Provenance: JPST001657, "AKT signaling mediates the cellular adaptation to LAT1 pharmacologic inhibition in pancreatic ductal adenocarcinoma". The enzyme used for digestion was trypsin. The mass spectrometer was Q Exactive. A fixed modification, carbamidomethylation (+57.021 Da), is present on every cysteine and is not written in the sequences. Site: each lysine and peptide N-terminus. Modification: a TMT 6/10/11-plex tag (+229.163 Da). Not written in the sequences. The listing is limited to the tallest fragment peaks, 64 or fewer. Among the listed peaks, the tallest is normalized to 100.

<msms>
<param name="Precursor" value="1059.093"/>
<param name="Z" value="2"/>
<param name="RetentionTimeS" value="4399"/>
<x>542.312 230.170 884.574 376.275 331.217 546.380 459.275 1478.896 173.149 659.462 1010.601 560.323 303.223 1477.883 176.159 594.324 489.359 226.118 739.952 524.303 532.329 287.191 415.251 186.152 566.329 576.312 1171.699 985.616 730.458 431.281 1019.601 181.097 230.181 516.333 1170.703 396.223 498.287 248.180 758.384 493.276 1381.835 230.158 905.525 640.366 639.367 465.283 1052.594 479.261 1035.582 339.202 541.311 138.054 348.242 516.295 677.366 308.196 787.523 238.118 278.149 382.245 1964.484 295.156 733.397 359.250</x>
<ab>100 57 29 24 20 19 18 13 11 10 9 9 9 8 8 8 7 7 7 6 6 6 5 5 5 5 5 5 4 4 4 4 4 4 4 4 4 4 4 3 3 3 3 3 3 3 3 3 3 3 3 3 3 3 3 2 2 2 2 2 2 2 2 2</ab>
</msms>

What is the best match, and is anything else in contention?
TQT(+79.97)PPLGQTPQLGLK
How sure: strong

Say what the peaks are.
{"PQ internal": 226.118, "whole tag": 230.170, "a1+": 303.223, "PPL internal": 308.196, "b1+": 331.217, "PQL internal": 339.202, "y1-NH3+": 359.250, "y1+": 376.275, "PLGQ internal": 396.223, "a2+": 431.281, "b2+": 459.275, "y2+": 489.359, "PPLGQ internal": 493.276, "b3-H3PO4+": 542.312, "y3+": 546.380, "PPLGQT internal": 594.324, "b4-H3PO4+": 639.367, "y4+": 659.462, "y5+": 787.523, "y6+": 884.574, "y7+": 985.616, "y9+": 1170.703, "y9+ isotope": 1171.699, "y12+": 1477.883, "y12+ isotope": 1478.896}

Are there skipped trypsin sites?
Zero.

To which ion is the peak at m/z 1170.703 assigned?
The peak at m/z 1170.703 is the ion y9+, which here means the last 9 residues (GQTPQLGLK), charge 1+.